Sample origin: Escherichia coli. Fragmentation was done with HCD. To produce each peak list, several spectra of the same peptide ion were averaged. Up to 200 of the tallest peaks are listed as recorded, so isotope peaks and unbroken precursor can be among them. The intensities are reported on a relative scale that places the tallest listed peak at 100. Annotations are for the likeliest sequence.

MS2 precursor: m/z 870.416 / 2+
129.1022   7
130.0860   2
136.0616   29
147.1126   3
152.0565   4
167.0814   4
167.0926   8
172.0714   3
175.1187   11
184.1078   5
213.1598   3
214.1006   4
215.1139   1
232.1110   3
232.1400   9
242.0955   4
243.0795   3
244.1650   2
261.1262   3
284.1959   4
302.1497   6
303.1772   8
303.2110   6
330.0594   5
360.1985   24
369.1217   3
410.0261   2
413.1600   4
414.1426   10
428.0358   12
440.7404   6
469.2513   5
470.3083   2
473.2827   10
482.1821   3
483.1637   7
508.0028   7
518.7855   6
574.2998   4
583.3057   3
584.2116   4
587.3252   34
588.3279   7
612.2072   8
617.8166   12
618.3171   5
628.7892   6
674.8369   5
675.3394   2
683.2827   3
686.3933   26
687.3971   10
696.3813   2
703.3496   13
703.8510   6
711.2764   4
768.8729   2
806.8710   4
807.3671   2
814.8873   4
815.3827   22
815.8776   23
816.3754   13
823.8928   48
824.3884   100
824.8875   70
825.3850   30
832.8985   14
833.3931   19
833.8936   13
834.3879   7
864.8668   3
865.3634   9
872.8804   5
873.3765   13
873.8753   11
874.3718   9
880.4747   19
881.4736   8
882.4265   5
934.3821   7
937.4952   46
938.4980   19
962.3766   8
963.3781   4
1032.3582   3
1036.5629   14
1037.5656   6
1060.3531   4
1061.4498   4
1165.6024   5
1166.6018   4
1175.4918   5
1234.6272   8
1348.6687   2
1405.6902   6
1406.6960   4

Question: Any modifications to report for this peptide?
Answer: Yes, the following: carbamidomethylation on S5 and carbamidomethylation on H9.

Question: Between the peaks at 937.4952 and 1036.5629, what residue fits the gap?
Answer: A gap of 99.0677 fits valine (V), residue mass 99.0684.

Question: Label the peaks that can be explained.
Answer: y1 175.1187, y2-NH3 215.1139, a2 232.1110, y2 232.1400, b2-H2O 242.0955, b2-NH3 243.0795, y3 303.1772, y4 360.1985, b4-H2O 413.1600, b4-NH3 414.1426, y8²⁺ 440.7404, y9²⁺ 469.2513, y5 473.2827, y10²⁺ 518.7855, y11-H2O²⁺ 574.2998, y11²⁺ 583.3057, y6 587.3252, y6+i 588.3279, y7 686.3933, y7+i 687.3971, y13-H2O²⁺ 703.3496, y13-H2O²⁺+i 703.8510, y8 880.4747, y8+i 881.4736, y9 937.4952, y9+i 938.4980, y10 1036.5629, y10+i 1037.5656, y11 1165.6024, y11+i 1166.6018, y13-H2O 1405.6902, y13-H2O+i 1406.6960

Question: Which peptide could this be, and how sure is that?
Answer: QMGNS[Carbamidomethyl]EVGH[Carbamidomethyl]VNLGAGR
Estimated probability: 0.99
Could also be: none found

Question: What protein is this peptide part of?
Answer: 2,3-bisphosphoglycerate-independent phosphoglycerate mutase (gpmI, P37689), residues 60 to 75.

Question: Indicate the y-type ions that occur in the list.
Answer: y1, y2, y3, y4, y5, y6, y7, y8, y9, y10 and y11.

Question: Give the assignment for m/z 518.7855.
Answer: At m/z 518.7855 the ion is y10²⁺, which denotes the last 10 residues (VGHVNLGAGR), charge 2+.